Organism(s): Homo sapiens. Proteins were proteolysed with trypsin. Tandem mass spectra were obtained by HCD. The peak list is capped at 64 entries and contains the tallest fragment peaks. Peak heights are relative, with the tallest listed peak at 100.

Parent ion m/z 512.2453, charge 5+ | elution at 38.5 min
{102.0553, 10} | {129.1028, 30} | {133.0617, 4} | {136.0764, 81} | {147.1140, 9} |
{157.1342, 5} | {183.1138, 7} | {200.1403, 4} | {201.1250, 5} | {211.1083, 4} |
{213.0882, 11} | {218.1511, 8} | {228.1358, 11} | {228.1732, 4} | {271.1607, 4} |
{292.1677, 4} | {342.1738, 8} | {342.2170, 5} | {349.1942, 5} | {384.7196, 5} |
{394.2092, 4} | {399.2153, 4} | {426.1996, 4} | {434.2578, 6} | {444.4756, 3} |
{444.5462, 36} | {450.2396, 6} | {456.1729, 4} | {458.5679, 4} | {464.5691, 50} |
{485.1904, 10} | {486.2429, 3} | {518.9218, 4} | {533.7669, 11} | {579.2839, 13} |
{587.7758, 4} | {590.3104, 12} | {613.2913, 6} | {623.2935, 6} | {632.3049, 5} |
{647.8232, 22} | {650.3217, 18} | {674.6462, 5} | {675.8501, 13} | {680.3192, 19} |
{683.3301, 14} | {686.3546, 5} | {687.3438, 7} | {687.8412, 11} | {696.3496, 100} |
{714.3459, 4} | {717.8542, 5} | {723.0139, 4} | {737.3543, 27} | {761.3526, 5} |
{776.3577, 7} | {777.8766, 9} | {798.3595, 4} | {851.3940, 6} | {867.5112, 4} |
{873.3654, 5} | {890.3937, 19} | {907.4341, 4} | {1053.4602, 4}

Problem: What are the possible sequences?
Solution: LNYKPEEEYPDLSKHNNHMAK
Match probability: 99%

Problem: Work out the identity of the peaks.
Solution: 102.0553 (imm E), 129.1028 (y1-H2O), 136.0764 (imm Y), 147.1140 (y1), 200.1403 (a2), 201.1250 (y2-NH3), 211.1083 (b2-NH3), 213.0882 (int PD), 218.1511 (y2), 228.1358 (b2), 292.1677 (int YK), 349.1942 (y3), 426.1996 (y7²⁺), 464.5691 (y12³⁺), 485.1904 (int PEEE), 486.2429 (y4), 518.9218 (y13³⁺), 533.7669 (y9²⁺), 590.3104 (y10²⁺), 623.2935 (b10-H2O²⁺), 632.3049 (b10²⁺), 647.8232 (y11²⁺), 680.3192 (y17³⁺), 687.3438 (y12-H2O²⁺), 687.8412 (y12-NH3²⁺), 696.3496 (y12²⁺), 714.3459 (y6), 723.0139 (y18³⁺), 737.3543 (b12-H2O²⁺), 777.8766 (y13²⁺), 851.3940 (y7)